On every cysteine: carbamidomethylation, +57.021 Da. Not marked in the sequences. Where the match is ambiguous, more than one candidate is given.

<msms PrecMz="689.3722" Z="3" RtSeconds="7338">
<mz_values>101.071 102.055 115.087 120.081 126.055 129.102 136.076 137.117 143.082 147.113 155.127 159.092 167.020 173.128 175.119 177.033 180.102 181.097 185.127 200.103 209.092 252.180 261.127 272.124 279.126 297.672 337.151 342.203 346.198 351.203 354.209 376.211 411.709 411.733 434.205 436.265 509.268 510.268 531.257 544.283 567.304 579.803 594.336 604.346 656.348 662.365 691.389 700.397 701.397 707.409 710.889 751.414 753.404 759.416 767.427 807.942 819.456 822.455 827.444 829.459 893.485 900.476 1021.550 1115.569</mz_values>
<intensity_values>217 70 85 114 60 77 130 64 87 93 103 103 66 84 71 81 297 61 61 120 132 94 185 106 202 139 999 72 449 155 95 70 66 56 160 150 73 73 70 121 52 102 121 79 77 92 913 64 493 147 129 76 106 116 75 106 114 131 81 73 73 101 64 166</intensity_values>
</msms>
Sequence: QPQPPPPPPPAAAQPPPGAPR selected as M+1
ID confidence: 90%
Molecular formula: C95H145N27O25 | Calculated mass: 2064.0905 Da | Intensity explained: 45% | Bonds covered: 8 of 20 | Organism: Homo sapiens | Precursor neutral mass: 2065.095 Da (M+1 peak)
Assignments: 101.071 = a1, 115.087 = internal AA-CO, 143.082 = internal AA, 175.119 = y1, 200.103 = internal AQ, 209.092 = b2-NH3, 297.672 = y6^2+, 337.151 = b3-NH3, 346.198 = y7^2+, 434.205 = b4-NH3, 531.257 = b5-NH3, 594.336 = y6, 662.365 = y14^2+, 691.389 = y7, 710.889 = y15^2+, 759.416 = y16^2+, 807.942 = y17^2+, 819.456 = y8

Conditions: The specimen is from Homo sapiens. Sample conditions: material: cells; strain: 143B.TK- and its rho0 derivative (mixed); method: SILAC labelling, Q Exactive; silac mix: rho0 cells versus parental 143B.TK- cells. Proteins were digested with trypsin. Peptide fragmentation: HCD.